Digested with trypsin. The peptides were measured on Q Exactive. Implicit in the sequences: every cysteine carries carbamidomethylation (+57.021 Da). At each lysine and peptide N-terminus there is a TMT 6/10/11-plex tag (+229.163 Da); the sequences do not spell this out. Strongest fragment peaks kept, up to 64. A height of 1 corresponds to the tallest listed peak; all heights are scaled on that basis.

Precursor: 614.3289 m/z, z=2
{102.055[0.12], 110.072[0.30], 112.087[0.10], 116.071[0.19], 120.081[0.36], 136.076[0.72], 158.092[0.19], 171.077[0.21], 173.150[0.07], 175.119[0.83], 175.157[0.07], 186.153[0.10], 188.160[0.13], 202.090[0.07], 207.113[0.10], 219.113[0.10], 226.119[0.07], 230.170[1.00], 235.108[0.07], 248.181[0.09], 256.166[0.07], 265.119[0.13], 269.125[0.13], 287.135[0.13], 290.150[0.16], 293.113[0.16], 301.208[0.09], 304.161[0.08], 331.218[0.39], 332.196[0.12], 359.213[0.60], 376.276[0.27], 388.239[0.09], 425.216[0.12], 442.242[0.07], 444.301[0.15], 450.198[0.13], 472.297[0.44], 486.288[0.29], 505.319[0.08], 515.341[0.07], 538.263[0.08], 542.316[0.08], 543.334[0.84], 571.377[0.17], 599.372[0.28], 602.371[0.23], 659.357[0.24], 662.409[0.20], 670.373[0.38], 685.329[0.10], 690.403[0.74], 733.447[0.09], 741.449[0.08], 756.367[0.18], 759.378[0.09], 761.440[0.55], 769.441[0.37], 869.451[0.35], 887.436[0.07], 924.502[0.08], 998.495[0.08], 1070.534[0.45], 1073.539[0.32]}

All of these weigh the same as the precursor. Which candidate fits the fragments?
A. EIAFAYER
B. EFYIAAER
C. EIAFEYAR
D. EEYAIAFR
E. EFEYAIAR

Candidate A, EIAFAYER. Compare the matched b and y ions: 12 for A, 5 for B, 9 for C, 3 for D and 3 for E.

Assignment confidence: confident
What each peak is:
ion	m/z
Imm-E	102.06
Imm-R-NH3	112.09
Imm-F	120.08
Imm-Y	136.08
y1-NH3	158.09
y1	175.12
internal AY-CO	207.11
internal AF	219.11
whole tag	230.17
internal AY	235.11
internal YE-CO	265.12
y2-NH3	287.14
internal AFA	290.15
internal YE	293.11
y2	304.16
a1	331.22
internal IAF	332.20
b1	359.21
a2	444.30
y3-NH3	450.20
b2	472.30
a3	515.34
y4	538.26
b3	543.33
a4	662.41
y5	685.33
b4	690.40
a5	733.45
y6	756.37
b5	761.44
y7	869.45
b6	924.50